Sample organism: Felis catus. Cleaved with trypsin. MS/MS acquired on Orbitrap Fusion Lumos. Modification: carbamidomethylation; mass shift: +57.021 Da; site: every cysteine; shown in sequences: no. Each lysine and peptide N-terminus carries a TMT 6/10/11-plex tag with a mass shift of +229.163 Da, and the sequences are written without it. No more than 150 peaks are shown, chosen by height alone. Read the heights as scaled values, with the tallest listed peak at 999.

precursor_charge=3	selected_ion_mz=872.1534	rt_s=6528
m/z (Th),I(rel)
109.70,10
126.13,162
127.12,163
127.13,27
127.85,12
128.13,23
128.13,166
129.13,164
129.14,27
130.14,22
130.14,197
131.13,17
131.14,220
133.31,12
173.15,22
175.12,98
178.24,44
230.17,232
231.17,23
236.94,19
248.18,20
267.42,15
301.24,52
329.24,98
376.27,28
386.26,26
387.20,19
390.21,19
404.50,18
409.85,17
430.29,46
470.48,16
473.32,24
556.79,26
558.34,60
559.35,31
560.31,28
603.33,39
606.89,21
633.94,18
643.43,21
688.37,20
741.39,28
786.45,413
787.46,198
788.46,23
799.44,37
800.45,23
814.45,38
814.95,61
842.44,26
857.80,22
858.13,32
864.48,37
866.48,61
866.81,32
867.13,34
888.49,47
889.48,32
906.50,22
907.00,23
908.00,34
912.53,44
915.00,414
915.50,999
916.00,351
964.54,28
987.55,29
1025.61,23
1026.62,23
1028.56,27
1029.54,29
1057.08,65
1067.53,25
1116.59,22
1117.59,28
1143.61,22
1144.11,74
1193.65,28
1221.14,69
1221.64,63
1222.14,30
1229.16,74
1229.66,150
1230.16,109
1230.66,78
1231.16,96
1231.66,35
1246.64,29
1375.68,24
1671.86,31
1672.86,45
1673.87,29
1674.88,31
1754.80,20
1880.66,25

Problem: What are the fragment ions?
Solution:
y14++	915.00
b5+	786.45
cleaved tag	230.17
tag reporter	131.14
b5+ 13C	787.46
tag reporter	130.14
tag reporter	128.13
tag reporter	129.13
tag reporter	127.12
tag reporter	126.13
y1+	175.12
b1+	329.24
y13++	866.48
b10++ 13C	814.95
b3+	558.34
a1+	301.24
y8+	888.49
b2+	430.29
b10++	814.45
y8+ 13C	889.48
b3+ 13C	559.35
y9+	987.55
y10+ 13C	1117.59
y5+	560.31
tag reporter	129.14
tag reporter	127.13
internal PKEEE	842.44
cleaved tag 13C	231.17
b5+ 13C2	788.46
tag reporter	128.13
y10+	1116.59
tag reporter	130.14
y18++	1143.61
y6+	688.37
y3+	390.21
tag reporter	131.13

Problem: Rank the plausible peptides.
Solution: VTQLDPKEEEVSLQGINTR
Assignment confidence: 99%

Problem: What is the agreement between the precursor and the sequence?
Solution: By calculation the m/z is 872.1533, which means an error of +0.2 ppm.

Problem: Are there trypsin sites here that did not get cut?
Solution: Yes: after K7 (1 in all).